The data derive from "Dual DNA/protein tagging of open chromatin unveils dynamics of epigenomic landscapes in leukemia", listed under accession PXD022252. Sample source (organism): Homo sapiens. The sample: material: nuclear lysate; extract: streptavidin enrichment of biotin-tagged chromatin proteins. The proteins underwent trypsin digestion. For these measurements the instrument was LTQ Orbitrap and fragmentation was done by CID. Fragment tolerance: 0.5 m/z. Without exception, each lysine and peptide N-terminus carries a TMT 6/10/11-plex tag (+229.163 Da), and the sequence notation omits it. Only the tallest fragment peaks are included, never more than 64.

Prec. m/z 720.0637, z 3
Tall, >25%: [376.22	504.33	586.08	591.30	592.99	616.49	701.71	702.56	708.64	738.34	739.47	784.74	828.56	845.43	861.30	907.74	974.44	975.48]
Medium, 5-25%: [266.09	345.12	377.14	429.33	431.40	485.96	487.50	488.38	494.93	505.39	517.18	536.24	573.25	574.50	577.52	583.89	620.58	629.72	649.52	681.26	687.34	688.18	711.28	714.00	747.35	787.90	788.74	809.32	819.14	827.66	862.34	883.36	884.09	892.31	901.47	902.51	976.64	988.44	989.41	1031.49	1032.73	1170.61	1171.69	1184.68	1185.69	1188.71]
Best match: STDTLNLPVSYFSQK
Conf.: 99%
Chemical formula: C92[13C]8H158N20[15N]2O30; Calculated mass: 2157.1723 Da; Precursor error: -1.4 ppm; Bonds covered: 10 of 14; Protein: Jerky protein homolog-like (JRKL, Q9Y4A0); Organism: Homo sapiens; Order not shown by the fragments: S1-L5
Labelled peaks:
  376.22 y1
  504.33 y2
  591.30 y3
  738.34 y4
  901.47 y5
  988.44 y6
  494.93 y6^2
  1184.68 y8
  592.99 y8^2
  649.52 y9^2
  747.35 b5
  861.30 b6
  974.44 b7
  536.24 b8^2
  1170.61 b9
  586.08 b9^2
  784.74 b12^2
  573.25 y3-H2O
  583.89 y8-H2O^2
  714.00 parent-H2O^3
  377.14 y1 M+1
  505.39 y2 M+1
  862.34 b6 M+1
  1171.69 b9 M+1
  1185.69 y8 M+1